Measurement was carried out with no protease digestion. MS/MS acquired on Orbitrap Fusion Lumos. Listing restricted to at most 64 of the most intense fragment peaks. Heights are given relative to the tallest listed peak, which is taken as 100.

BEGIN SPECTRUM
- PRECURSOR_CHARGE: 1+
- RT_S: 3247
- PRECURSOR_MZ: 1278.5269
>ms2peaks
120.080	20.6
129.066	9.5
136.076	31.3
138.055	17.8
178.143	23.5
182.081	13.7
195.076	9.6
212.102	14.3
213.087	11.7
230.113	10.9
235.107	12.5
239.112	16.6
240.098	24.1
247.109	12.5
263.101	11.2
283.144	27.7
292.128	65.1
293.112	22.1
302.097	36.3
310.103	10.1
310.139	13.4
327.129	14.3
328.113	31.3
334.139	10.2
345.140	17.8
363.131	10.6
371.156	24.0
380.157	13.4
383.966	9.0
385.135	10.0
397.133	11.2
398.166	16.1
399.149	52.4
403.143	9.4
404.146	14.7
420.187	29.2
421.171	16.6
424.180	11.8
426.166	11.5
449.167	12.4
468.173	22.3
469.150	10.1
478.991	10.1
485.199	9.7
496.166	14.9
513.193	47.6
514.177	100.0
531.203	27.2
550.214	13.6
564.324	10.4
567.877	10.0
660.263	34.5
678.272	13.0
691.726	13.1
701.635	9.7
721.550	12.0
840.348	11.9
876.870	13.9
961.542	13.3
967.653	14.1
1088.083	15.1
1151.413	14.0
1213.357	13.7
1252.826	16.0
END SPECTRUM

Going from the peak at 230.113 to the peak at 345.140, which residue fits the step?
The gap comes to 115.027. The residue that fits is aspartate (D), residue mass 115.027.

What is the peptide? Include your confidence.
QTDADFYQQY
Probability: 99%
Also possible: n/a

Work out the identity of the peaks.
182.081 y1; 310.139 y2; 230.113 b2; 345.140 b3; 531.203 b5; 678.272 b6; 292.128 y2-18; 420.187 y3-18; 513.193 b5-18; 514.177 b5-17; 660.263 b6-18; 302.097 int(DAD); 334.139 int(ADF); 403.143 int(TDAD); 426.166 int(DFY); 449.167 int(DADF); 120.080 Imm-F; 136.076 Imm-Y

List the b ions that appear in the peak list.
b2, b3, b5 and b6.

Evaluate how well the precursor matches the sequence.
Calculated m/z: 1278.5273; error: -0.3 ppm.

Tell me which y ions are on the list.
y1 and y2.

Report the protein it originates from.
Zinc finger and BTB domain-containing protein 17 (ZBTB17, Q13105), residues 748 to 757.